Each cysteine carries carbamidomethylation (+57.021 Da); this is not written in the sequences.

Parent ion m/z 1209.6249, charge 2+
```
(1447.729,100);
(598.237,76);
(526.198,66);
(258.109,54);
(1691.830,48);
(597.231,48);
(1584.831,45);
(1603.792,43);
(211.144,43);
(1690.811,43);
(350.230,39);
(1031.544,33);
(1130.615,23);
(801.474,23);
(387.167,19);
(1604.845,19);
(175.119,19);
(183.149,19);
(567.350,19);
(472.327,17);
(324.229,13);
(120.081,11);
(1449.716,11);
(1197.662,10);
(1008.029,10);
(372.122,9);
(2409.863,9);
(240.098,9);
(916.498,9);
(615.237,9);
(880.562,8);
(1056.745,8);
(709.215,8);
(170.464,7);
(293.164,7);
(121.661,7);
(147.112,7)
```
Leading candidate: EQFPLLSGVSTEVDDTVELALR [90%]
Modified residues: none
Chemical formula: C106H172N26O38
Monoisotopic mass: 2417.2326 Da
Precursor error: +1.1 ppm
Matched intensity: 41%
Cleavages seen: 9 of 21
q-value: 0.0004
Protein's organism: Trypanosoma brucei
Residues the ladder does not order: E1-Q2, F3-S7, G8-V9, S10-E12, T16-E18, L19-L21
Fragment annotation: 120.081 is immonium F | 175.119 is y1 | 240.098 is b2-H2O | 258.109 is b2 | 324.229 is PLL internal | 387.167 is b3-H2O | 472.327 is y4 | 567.350 is PLLSGV internal | 801.474 is y7 | 916.498 is y8 | 1031.544 is y9 | 1130.615 is y10 | 1447.729 is y13 | 1603.792 is y15

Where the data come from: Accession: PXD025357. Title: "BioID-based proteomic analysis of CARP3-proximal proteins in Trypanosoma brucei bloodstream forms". Taxon: Trypanosoma brucei. For digestion, trypsin was used. Instrument = Q Exactive. Fragments with a clear isotope pattern were recalculated as singly charged ions.